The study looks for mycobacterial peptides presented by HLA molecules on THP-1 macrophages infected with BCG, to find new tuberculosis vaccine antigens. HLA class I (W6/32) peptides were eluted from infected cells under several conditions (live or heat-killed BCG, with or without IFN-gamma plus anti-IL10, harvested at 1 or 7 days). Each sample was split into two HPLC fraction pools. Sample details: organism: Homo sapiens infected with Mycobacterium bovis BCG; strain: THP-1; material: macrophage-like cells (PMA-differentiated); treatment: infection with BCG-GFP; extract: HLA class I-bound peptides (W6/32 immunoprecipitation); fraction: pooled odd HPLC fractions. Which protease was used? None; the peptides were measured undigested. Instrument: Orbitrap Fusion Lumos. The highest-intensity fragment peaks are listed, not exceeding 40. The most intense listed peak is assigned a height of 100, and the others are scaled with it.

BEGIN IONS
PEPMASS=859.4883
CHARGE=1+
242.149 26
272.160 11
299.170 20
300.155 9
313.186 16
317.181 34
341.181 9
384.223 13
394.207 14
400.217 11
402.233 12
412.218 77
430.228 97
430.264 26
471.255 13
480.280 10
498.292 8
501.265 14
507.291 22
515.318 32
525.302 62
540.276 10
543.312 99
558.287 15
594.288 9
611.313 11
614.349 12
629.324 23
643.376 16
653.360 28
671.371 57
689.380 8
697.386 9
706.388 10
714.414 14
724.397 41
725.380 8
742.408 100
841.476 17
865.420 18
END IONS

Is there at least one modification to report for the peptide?
No, none to report.

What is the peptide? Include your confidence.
{"GLTSAIQAV": 0.99}

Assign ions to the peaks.
242.149  int(IQ)
272.160  b3
299.170  y3-H2O
313.186  int(AIQ)
317.181  y3
341.181  b4-H2O
384.223  int(AIQA)
400.217  int(SAIQ)
402.233  a5
412.218  b5-H2O
430.228  b5
430.264  y4
515.318  a6
525.302  b6-H2O
543.312  b6
643.376  a7
653.360  b7-H2O
671.371  b7
689.380  y7
714.414  a8
724.397  b8-H2O
725.380  b8-NH3
742.408  b8
841.476  parent-H2O

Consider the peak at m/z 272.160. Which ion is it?
That's b3 at m/z 272.160, in other words the first 3 residues (GLT), charge 1+.

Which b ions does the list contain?
b3, b5, b6, b7 and b8.

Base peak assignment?
The peak at m/z 742.408 is b8: the first 8 residues (GLTSAIQA), charge 1+.